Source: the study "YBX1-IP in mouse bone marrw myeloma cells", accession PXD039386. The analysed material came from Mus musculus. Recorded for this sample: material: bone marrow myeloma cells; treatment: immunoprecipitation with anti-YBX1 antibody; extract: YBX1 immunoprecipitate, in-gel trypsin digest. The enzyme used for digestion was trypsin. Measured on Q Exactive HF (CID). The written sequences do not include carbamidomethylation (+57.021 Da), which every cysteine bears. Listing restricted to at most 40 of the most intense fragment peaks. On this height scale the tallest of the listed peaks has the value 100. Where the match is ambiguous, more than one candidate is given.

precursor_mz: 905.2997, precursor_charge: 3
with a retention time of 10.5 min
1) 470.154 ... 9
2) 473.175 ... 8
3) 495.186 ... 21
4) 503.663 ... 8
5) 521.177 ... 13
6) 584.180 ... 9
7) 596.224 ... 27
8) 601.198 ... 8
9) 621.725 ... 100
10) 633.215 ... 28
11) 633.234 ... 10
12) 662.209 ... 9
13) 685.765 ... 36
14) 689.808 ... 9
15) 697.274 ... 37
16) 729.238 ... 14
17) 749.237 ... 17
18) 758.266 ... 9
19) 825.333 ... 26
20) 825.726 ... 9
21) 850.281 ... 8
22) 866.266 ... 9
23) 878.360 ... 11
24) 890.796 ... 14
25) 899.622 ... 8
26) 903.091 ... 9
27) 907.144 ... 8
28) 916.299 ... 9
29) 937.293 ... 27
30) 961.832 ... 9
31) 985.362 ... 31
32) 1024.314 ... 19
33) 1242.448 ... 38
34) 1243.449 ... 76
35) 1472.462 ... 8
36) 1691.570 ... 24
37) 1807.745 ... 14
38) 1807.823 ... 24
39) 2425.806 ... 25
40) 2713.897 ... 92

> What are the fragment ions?
495.186 [y3]; 596.224 [y4]; 697.274 [y5]; 825.333 [y6]; 985.362 [y7]; 1242.448 [y9]; 621.725 [y9²⁺]; 685.765 [y10²⁺]; 2425.806 [y19]; 473.175 [b4]; 633.215 [b5]; 937.293 [b8]; 1024.314 [b9]; 1472.462 [b12]; 899.622 [parent-NH3³⁺]; 2713.897 [parent]

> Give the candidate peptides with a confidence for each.
CQPSCCGSSCCQPCCQTTCCR, 0.99